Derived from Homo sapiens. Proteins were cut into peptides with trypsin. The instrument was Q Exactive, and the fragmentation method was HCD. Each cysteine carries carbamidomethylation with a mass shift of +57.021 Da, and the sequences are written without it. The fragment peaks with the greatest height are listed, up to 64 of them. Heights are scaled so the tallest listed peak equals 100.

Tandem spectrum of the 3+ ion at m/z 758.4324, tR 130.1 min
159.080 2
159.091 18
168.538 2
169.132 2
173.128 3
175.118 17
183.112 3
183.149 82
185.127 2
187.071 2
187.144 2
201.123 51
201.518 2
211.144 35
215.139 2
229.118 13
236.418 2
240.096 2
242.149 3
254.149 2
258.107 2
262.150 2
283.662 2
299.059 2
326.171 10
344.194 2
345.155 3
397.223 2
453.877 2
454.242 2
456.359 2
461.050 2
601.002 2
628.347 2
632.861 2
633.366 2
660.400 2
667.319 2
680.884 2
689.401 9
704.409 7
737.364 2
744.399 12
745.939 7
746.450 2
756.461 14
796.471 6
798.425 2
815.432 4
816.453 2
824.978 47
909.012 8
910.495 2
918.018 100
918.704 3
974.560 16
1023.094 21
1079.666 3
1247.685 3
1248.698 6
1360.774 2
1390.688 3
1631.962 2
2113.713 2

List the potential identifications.
1. DIPIWGTLIQYIRPVFVSR (almost certain, 99%)

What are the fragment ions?
175.118 y1
262.150 y2
704.409 y6
632.861 y10++
689.401 y11++
745.939 y12++
796.471 y13++
824.978 y14++
918.018 y15++
974.560 y16++
1023.094 y17++
229.118 b2
326.171 b3
344.194 y3-NH3
1247.685 y10-NH3
1360.774 y11-NH3
680.884 y11-NH3++
909.012 y15-H2O++
201.123 a2
183.149 internal IP-CO
187.144 internal TL-CO
211.144 internal IP
215.139 internal TL
242.149 internal IQ
345.155 internal WGT
397.223 internal PIW
454.242 internal PIWG
159.091 imm. W
633.366 y10++ M+1

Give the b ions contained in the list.
b2 and b3.

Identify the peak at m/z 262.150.
At m/z 262.150: y2, corresponding to the last 2 residues (SR), charge 1+.